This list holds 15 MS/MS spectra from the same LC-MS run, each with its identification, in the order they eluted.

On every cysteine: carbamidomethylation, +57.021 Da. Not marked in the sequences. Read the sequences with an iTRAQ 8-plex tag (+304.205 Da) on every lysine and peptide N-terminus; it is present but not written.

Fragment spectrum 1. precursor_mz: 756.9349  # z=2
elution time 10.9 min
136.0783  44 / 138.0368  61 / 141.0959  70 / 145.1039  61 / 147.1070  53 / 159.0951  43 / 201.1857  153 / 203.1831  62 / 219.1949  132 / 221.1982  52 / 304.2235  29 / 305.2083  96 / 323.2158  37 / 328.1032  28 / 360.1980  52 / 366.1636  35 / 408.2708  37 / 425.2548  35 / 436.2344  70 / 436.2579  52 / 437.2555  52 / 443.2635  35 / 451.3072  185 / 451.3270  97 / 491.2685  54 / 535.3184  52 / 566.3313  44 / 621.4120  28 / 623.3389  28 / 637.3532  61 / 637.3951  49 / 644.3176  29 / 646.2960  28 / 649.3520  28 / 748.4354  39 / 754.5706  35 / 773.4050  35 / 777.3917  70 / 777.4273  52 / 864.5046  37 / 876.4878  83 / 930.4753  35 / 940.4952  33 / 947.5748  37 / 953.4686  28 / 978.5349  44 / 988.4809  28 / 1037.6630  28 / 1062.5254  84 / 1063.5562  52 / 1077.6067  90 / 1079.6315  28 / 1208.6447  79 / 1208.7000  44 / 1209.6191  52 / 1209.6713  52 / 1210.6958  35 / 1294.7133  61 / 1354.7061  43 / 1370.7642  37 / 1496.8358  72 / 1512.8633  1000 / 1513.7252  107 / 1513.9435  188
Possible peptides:
- MVNQVADK (confidence 90%)
Modifications: only the fixed ones | Theoretical neutral mass: 1511.8591 Da | Precursor mass error: -2.6 ppm
Marked peaks: cleaved tag = 305.21; b1 = 436.26; y1 = 451.33; b2 = 535.32; y2 = 566.33; b3 = 649.35; precursor-NH3++ = 748.44; b4 = 777.43; y5 = 864.50; b5 = 876.49; y6 = 978.53; y7 = 1077.61; precursor = 1512.86

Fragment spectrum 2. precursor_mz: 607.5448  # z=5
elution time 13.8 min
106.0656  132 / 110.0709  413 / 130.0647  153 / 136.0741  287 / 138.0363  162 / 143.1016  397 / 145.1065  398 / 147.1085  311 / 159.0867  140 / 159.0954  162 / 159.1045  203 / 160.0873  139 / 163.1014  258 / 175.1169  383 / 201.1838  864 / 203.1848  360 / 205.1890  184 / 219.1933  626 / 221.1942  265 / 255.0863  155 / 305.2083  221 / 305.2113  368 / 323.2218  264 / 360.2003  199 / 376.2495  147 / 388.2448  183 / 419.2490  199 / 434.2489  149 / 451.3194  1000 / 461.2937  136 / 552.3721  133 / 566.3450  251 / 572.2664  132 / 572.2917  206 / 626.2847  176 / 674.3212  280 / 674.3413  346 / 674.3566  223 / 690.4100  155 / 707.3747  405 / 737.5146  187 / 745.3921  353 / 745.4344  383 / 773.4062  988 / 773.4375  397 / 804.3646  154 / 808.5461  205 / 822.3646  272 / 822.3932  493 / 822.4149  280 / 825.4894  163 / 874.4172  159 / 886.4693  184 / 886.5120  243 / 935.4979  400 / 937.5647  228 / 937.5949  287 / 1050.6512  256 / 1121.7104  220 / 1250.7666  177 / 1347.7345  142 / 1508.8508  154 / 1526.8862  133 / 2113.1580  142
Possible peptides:
- KAELAEEENGKPSWTK (confidence 90%)
Modifications: only the fixed ones | Theoretical neutral mass: 3032.7217 Da | Precursor mass error: -11.2 ppm
Marked peaks: cleaved tag = 305.21; y1 = 451.32; y2 = 552.37; b7++ = 690.41; b1 = 737.51; b2 = 808.55; y4 = 825.49; b3 = 937.59; b5 = 1121.71; b6 = 1250.77; b8 = 1508.85

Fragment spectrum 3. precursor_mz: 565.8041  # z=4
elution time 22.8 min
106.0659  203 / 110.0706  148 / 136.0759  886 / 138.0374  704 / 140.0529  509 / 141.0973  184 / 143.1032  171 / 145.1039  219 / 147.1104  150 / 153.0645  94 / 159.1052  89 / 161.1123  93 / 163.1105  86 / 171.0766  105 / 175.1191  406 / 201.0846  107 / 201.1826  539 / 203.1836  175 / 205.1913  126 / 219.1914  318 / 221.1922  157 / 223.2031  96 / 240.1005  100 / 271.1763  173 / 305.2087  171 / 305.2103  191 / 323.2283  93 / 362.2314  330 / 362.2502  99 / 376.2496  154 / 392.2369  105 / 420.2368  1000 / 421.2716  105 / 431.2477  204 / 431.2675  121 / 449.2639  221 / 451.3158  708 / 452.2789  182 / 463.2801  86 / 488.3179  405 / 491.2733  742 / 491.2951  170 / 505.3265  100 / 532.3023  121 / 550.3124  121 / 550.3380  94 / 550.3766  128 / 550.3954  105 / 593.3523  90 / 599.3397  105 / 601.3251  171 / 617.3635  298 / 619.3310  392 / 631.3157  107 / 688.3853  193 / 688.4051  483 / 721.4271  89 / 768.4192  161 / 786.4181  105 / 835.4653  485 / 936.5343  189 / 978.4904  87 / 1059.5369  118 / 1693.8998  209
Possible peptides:
- DAPPTYQQVENYVK (confidence 90%)
Modifications: only the fixed ones | Theoretical neutral mass: 2259.1997 Da | Precursor mass error: -5.5 ppm
Marked peaks: imm(Y) = 136.08; cleaved tag = 305.21; b1 = 420.24; y1 = 451.32; a2 = 463.28; b2 = 491.27; b5-H2O = 768.42; b5 = 786.42; b7-H2O = 1059.54

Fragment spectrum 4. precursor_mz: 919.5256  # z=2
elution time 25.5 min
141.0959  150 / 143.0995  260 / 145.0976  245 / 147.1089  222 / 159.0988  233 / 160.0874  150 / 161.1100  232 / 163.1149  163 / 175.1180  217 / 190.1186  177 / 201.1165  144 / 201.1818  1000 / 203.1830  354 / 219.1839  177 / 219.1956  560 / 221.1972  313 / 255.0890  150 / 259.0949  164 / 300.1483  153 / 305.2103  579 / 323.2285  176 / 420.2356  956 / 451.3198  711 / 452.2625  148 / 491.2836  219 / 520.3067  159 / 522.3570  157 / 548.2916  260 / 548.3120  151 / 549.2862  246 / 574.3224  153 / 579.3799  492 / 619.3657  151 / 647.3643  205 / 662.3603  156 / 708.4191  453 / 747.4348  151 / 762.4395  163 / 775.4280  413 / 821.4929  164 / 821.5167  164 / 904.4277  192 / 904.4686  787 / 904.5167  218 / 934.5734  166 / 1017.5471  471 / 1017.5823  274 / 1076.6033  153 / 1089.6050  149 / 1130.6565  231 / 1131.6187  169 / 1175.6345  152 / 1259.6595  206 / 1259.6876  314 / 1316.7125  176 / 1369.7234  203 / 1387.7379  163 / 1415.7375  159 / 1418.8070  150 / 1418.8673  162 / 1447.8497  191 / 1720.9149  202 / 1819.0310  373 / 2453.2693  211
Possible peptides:
- DQVQEILEGAK (confidence 99%)
Modifications: only the fixed ones | Theoretical neutral mass: 1837.0407 Da | Precursor mass error: -2.2 ppm
Marked peaks: cleaved tag = 305.21; b1 = 420.24; y1 = 451.32; a2 = 520.31; y2 = 522.36; b2 = 548.29; y3 = 579.38; a3 = 619.37; b3 = 647.36; y4 = 708.42; a4 = 747.43; b4 = 775.43; y5 = 821.49; b5 = 904.47; y6 = 934.57; b6 = 1017.55; b7 = 1130.66; b8 = 1259.69; b9 = 1316.71; b10-H2O = 1369.72; b10 = 1387.74; y10 = 1418.81

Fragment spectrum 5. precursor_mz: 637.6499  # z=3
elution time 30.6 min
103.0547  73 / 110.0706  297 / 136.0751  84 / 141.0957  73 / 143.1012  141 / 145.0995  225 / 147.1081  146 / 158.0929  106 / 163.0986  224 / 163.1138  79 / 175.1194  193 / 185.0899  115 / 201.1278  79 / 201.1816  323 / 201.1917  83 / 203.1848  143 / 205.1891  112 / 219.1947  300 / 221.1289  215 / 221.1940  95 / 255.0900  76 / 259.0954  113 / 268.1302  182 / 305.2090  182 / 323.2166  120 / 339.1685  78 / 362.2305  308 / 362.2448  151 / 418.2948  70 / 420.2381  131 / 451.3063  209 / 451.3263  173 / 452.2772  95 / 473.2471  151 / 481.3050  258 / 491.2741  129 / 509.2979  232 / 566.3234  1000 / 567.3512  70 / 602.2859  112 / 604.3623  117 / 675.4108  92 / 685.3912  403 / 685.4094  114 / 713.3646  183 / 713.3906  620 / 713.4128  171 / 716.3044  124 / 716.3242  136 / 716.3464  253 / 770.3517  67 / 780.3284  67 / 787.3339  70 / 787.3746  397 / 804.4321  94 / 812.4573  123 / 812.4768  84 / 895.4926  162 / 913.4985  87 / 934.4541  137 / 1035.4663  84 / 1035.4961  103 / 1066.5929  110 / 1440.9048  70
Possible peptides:
- GFGFVTFANEQSM[+15.9949]R (confidence 99%)
Modifications: oxidation on M13 | Theoretical neutral mass: 1909.9299 Da | Precursor mass error: -1.1 ppm
Marked peaks: y1-NH3 = 158.09; y1 = 175.12; cleaved tag = 305.21; b1 = 362.23; y4-CH4SO = 473.25; a2 = 481.31; b2 = 509.30; b3 = 566.32; y5-CH4SO = 602.29; a4 = 685.39; b4 = 713.39; y6 = 780.33; b5 = 812.46; b6-H2O = 895.49; b6 = 913.50

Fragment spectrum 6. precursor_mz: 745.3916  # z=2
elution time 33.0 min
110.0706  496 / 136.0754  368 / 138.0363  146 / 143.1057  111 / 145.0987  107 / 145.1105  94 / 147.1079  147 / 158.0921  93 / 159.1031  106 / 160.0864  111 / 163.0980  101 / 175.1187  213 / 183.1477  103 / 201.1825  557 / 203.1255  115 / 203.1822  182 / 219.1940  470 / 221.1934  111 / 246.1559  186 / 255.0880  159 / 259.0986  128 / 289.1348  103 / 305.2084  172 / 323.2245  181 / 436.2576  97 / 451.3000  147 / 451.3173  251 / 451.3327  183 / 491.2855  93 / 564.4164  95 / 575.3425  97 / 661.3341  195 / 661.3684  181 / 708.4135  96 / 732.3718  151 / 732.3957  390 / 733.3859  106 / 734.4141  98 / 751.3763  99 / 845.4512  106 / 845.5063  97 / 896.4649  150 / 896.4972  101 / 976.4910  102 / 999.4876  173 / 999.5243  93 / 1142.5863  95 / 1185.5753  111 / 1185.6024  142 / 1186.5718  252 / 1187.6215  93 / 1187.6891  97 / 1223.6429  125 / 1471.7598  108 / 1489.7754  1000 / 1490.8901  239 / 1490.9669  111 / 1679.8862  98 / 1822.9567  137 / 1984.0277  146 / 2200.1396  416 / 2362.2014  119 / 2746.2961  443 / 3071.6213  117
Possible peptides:
- WTFTGAFEAR (confidence 90%)
Modifications: only the fixed ones | Theoretical neutral mass: 1488.7668 Da | Precursor mass error: +1.2 ppm
Marked peaks: y1-NH3 = 158.09; y1 = 175.12; y2 = 246.16; y7 = 751.38; y9 = 999.49; precursor = 1489.78

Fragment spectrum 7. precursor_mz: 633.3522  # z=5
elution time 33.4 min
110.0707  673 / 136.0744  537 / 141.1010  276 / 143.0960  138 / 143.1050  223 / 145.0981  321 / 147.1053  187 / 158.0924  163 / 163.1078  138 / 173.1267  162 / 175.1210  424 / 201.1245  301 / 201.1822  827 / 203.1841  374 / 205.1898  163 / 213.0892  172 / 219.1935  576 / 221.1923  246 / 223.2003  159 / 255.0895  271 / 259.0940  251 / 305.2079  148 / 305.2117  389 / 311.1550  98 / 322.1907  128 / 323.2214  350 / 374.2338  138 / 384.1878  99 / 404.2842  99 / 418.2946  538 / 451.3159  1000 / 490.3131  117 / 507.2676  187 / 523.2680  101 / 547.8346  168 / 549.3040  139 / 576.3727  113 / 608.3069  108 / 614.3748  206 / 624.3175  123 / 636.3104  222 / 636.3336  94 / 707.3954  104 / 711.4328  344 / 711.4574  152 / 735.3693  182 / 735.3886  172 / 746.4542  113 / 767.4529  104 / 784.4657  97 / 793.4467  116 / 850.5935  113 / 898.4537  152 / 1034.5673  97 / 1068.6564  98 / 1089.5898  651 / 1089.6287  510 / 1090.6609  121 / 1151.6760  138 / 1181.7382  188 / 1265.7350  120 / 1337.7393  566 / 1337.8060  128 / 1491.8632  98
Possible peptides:
- LKEDGADITANSLHPGTIATNLFR (confidence 90%)
Modifications: only the fixed ones | Theoretical neutral mass: 3161.7294 Da | Precursor mass error: -1.5 ppm
Marked peaks: imm(H) = 110.07; y1-NH3 = 158.09; y1 = 175.12; cleaved tag = 305.21; y2 = 322.19; b1 = 418.29; b3++ = 490.31; b4++ = 547.83; y4 = 549.30; b9-H2O++ = 767.45; b2 = 850.59; y10 = 1089.59; b5 = 1151.68; b7 = 1337.74

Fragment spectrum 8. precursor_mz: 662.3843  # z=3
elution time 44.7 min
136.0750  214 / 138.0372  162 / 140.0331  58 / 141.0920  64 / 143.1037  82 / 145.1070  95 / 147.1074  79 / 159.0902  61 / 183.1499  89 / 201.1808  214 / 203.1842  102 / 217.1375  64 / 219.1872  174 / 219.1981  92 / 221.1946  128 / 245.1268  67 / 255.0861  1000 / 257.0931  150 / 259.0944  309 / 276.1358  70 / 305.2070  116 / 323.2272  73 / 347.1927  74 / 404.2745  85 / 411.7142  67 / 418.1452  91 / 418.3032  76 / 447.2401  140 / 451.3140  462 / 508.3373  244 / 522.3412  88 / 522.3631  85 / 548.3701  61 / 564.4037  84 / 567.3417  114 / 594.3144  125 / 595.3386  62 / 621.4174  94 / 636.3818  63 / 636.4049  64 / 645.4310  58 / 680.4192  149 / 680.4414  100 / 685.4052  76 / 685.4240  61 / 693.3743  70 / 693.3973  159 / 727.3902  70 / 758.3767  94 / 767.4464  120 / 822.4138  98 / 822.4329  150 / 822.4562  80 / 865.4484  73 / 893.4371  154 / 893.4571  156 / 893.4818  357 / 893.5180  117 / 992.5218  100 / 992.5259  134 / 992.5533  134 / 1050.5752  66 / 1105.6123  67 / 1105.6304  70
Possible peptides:
- SMAVEAVLLMQGK (confidence 99%)
Modifications: only the fixed ones | Theoretical neutral mass: 1984.1311 Da | Precursor mass error: +0.0 ppm
Marked peaks: y1 = 451.31; y2 = 508.34; b3 = 594.31; y3 = 636.40; b4 = 693.40; y4 = 767.45; b5 = 822.43; b6 = 893.48; b7 = 992.53; b8 = 1105.63

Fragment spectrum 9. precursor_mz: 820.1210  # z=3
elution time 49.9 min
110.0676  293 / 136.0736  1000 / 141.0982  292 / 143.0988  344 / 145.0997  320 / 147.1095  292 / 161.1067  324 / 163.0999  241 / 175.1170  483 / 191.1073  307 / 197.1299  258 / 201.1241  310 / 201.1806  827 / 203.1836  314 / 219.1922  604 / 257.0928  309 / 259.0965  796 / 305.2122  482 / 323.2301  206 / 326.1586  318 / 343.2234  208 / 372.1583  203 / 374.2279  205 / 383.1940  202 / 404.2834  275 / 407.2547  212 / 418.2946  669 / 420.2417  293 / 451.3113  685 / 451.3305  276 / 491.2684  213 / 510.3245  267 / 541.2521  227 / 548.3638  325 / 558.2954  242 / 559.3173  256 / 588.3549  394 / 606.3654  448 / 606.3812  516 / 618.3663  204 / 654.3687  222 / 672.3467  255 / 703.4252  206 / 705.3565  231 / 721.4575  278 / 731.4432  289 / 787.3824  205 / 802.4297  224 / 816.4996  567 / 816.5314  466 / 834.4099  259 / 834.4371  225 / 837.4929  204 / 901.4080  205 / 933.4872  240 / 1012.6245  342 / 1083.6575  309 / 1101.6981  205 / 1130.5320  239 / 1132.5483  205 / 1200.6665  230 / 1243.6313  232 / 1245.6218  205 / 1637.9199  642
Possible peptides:
- ISTPIITAILETDNNPNTAR (confidence 90%)
Modifications: only the fixed ones | Theoretical neutral mass: 2457.3382 Da | Precursor mass error: +1.2 ppm
Marked peaks: y1 = 175.12; cleaved tag = 305.21; b1 = 418.29; y5 = 558.30; b3-H2O = 588.35; b3 = 606.38; y6 = 672.35; b4 = 703.43; b5 = 816.50; y8 = 901.41; b7-H2O = 1012.62; b8-H2O = 1083.66; b8 = 1101.70

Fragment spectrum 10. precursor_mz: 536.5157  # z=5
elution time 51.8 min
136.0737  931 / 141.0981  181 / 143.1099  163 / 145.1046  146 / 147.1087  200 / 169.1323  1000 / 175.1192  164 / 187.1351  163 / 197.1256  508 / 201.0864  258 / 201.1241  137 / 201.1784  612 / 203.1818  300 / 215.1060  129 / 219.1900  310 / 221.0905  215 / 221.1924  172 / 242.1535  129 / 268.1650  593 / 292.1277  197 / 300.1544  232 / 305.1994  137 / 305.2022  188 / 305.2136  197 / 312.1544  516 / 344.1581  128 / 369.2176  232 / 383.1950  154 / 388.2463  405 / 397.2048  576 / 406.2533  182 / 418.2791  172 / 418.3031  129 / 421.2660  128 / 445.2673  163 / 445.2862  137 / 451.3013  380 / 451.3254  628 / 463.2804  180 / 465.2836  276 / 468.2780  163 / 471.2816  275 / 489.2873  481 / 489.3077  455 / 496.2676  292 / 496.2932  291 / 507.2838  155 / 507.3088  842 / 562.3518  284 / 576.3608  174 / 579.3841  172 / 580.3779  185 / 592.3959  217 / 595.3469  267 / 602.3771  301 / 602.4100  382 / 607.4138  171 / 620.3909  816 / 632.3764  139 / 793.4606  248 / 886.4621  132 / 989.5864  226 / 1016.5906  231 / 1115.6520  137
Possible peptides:
- TTIPVAEVVYGALAPVDVQK (confidence 90%)
Modifications: only the fixed ones | Theoretical neutral mass: 2677.5516 Da | Precursor mass error: -3.5 ppm
Marked peaks: imm(Y) = 136.07; int(PVA) = 268.17; int(YGA) = 292.13; int(VAE) = 300.15; cleaved tag = 305.21; int(PVD) = 312.15; int(PVAE) = 397.20; b1 = 406.25; y1 = 451.33; b2 = 507.31; y2-NH3 = 562.35; y2 = 579.38; a3 = 592.40; int(PVAEVV) = 595.35; b3-H2O = 602.38; b3 = 620.39; y4 = 793.46; y6 = 989.59; b7 = 1016.59; b8 = 1115.65

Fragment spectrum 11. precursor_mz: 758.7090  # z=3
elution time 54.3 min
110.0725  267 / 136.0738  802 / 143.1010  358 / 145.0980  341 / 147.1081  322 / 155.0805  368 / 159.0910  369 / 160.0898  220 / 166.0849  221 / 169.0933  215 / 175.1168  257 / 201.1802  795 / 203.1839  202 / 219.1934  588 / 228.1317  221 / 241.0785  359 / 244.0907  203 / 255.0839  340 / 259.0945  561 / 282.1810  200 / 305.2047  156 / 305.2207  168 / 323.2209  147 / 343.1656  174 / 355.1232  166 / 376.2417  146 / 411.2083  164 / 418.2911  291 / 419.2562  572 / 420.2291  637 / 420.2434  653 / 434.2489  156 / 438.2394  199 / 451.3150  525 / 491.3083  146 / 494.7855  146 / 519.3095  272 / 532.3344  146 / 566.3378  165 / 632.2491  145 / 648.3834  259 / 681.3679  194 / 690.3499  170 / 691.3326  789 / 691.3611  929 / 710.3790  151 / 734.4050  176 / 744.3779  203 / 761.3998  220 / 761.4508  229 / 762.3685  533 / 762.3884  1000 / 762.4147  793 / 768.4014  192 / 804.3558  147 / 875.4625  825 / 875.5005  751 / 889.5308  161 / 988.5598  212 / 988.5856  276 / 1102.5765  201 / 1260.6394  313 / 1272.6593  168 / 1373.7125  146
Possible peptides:
- DVGDALLNSTAEEENFVF (confidence 90%)
Modifications: only the fixed ones | Theoretical neutral mass: 2273.1006 Da | Precursor mass error: +2.0 ppm
Marked peaks: y1 = 166.08; int(GDA) = 244.09; b1 = 420.24; a2 = 491.31; b2 = 519.31; b4 = 691.36; b5-H2O = 744.38; b5 = 762.39; b6 = 875.46; b7 = 988.56; b10-H2O = 1272.66

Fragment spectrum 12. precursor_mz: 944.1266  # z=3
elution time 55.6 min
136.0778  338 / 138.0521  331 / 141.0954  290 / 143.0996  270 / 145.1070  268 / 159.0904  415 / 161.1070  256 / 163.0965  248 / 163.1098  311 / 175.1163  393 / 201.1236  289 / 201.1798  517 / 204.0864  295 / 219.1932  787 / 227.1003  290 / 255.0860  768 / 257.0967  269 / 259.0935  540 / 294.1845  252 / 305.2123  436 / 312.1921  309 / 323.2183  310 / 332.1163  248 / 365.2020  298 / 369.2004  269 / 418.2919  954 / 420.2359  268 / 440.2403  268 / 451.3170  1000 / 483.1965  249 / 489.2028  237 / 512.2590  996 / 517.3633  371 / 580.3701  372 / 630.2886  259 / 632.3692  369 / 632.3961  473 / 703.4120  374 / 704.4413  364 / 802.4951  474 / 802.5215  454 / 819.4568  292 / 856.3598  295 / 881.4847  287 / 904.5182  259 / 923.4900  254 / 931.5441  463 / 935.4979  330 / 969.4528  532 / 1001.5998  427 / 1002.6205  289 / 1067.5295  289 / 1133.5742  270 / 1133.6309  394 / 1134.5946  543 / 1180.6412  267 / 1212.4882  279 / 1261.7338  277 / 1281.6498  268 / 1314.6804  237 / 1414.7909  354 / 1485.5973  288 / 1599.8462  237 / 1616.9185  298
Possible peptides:
- IVDAVESDVLSWNEIDNDHAER (confidence 90%)
Modifications: only the fixed ones | Theoretical neutral mass: 2829.3724 Da | Precursor mass error: -5.1 ppm
Marked peaks: imm(W) = 159.09; y1 = 175.12; cleaved tag = 305.21; b1 = 418.29; y4 = 512.26; b2 = 517.36; b3 = 632.40; b5 = 802.50; y7 = 856.36; b6 = 931.54; y8 = 969.45; b11-H2O = 1414.79

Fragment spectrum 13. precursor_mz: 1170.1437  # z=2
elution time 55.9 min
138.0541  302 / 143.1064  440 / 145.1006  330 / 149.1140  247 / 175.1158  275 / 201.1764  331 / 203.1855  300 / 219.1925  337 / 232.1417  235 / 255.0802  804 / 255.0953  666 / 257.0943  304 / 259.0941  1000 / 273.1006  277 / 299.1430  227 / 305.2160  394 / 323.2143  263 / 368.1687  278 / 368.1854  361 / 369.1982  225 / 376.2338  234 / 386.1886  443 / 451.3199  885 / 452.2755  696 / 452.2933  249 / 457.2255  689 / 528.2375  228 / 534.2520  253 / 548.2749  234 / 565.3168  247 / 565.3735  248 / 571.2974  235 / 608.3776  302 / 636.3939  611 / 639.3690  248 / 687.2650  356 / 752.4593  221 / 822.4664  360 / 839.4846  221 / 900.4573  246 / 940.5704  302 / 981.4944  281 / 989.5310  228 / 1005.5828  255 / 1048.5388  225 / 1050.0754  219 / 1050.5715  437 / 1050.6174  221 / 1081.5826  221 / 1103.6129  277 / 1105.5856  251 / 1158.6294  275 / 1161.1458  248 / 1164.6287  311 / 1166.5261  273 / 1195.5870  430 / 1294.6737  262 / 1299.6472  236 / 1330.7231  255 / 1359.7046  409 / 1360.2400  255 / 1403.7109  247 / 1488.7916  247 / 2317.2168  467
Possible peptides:
- FIAGELDSVYTSLGMK (confidence 99%)
Modifications: only the fixed ones | Theoretical neutral mass: 2338.2704 Da | Precursor mass error: +1.0 ppm
Marked peaks: y1 = 451.32; b1 = 452.28; b2 = 565.37; b3 = 636.39; y3 = 639.37; y4 = 752.46; b5 = 822.47; y5 = 839.48; b7 = 1050.57; y7 = 1103.61; precursor-H2O++ = 1161.15

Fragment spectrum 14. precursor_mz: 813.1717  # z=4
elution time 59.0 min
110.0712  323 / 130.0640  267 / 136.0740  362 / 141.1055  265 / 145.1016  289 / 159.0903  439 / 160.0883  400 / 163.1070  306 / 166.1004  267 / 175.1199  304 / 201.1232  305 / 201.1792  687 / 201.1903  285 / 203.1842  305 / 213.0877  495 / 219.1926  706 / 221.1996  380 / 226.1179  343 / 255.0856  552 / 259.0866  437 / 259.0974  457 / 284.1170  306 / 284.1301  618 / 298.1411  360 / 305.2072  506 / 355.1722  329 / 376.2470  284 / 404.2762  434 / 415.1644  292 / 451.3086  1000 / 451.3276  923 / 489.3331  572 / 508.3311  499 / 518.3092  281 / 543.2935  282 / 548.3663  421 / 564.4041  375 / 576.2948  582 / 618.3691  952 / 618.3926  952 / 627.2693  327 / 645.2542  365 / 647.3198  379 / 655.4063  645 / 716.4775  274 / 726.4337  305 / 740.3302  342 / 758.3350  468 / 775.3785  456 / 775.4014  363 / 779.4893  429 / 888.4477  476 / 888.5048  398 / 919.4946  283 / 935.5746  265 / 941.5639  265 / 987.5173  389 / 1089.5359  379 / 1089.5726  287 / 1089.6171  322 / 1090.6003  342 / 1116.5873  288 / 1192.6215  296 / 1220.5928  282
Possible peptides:
- AIEPGSTEMPDAMETIFQSALAFGK (confidence 90%)
Modifications: only the fixed ones | Theoretical neutral mass: 3248.6559 Da | Precursor mass error: +0.6 ppm
Marked peaks: cleaved tag = 305.21; b1 = 376.25; y1 = 451.31; b2 = 489.33; y2 = 508.33; b3 = 618.37; y3 = 655.41; y4 = 726.43; b8 = 1089.57; b9 = 1220.59

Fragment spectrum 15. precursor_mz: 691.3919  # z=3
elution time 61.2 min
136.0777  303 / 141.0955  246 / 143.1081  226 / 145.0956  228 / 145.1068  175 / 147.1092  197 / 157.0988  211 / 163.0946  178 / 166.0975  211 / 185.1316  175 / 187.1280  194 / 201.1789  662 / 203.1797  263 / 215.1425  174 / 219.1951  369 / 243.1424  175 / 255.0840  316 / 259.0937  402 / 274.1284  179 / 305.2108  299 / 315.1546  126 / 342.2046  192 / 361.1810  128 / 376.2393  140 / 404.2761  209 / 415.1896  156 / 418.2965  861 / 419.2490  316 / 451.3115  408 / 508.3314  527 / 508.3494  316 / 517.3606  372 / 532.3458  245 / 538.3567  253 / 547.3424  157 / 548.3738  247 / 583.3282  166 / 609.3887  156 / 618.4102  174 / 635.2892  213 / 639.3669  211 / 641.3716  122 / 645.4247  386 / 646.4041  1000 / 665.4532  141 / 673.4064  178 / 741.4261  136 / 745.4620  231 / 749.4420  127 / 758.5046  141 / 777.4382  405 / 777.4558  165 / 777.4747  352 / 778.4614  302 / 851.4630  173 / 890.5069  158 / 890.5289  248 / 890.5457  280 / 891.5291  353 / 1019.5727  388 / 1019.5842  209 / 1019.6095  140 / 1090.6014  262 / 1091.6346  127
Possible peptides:
- IVEMLEALETMGK (confidence 99%)
Modifications: only the fixed ones | Theoretical neutral mass: 2071.1519 Da | Precursor mass error: +1.0 ppm
Marked peaks: cleaved tag = 305.21; b1 = 418.30; y1 = 451.31; y2 = 508.33; b2 = 517.36; a3 = 618.41; y9-H2O++ = 639.37; b3 = 646.40; b4 = 777.46; y5-H2O = 851.46; b5 = 890.53; b6 = 1019.57; b7 = 1090.60

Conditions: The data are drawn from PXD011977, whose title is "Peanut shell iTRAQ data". The sample analysed here came from Arachis hypogaea. Conditions of this sample: run type: fraction series; material: shell; extract: high-pH reversed-phase peptide fraction; itraq channels: mixed treatment conditions. The digesting enzyme was trypsin. Which instrument? TripleTOF 5600.